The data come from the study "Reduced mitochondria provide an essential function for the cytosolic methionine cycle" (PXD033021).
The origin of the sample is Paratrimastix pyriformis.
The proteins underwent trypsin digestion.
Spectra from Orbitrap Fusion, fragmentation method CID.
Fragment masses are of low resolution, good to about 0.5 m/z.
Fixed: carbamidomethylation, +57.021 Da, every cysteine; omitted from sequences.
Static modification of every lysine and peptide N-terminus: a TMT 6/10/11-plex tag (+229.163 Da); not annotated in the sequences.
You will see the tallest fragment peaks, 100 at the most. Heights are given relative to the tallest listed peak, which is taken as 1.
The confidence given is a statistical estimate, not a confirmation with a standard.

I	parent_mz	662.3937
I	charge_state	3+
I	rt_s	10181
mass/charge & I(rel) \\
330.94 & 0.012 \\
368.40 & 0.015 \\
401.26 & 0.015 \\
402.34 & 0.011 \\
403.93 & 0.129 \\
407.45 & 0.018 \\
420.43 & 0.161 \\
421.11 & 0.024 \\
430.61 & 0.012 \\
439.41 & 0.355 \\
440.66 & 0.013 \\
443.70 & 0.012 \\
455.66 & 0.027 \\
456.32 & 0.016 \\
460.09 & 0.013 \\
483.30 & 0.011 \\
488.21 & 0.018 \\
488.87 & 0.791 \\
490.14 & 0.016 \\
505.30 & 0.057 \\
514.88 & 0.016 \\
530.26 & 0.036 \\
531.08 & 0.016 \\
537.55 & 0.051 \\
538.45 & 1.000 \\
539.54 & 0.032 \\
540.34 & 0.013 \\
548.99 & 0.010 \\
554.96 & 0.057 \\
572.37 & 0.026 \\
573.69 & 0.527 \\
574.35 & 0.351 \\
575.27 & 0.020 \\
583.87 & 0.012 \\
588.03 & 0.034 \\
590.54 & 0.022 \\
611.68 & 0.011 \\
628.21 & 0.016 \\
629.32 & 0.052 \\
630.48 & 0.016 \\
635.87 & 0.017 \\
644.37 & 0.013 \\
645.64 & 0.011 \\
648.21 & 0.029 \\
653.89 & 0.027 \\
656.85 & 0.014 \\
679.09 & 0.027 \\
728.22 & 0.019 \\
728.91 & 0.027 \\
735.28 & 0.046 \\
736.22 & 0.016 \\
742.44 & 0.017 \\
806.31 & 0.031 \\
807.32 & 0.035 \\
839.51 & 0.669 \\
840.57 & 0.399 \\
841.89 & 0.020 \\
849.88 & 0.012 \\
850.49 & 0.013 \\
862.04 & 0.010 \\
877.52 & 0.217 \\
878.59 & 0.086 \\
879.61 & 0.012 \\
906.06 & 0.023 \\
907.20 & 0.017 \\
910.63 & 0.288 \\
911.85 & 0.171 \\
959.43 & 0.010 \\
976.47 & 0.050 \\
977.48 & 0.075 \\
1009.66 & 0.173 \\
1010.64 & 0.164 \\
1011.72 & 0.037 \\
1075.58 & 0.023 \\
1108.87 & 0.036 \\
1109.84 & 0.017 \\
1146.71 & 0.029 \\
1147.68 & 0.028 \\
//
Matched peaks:
- y4+, 530.26
- y5+, 629.32
- y7+, 839.51
- y7++, 420.43
- y8+, 910.63
- y9+, 1009.66
- y9++, 505.30
- y10+, 1108.87
- y10++, 554.96
- y11++, 590.54
- b5+, 735.28
- b6+, 806.31
- b6++, 403.93
- b7+, 877.52
- b7++, 439.41
- b8+, 976.47
- b8++, 488.87
- b9+, 1075.58
- b9++, 538.45
- b10+, 1146.71
- b10++, 573.69
- b12++, 679.09
- b16++, 906.06
- y4+ iso1, 531.08
- y5+ iso1, 630.48
- b5+ iso1, 736.22
- y7+ iso1, 840.57
- b7+ iso1, 878.59
- y10+ iso1, 1109.84
Sequences that fit:
1) TAFGEAAVVAPLVELLR (confidence 99%)
Modified residues: only the fixed ones
Calculated monoisotopic mass: 1984.1560 Da
Precursor error: +1.6 ppm
Matched intensity: 77%
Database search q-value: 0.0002
Protein match: Uncharacterized protein (PAPYR_4855, A0ABQ8UMS7)
Residues: 489-505
Species: Paratrimastix pyriformis
Order not fixed by the main ion series: T1-E5, P11-L12, E14-L16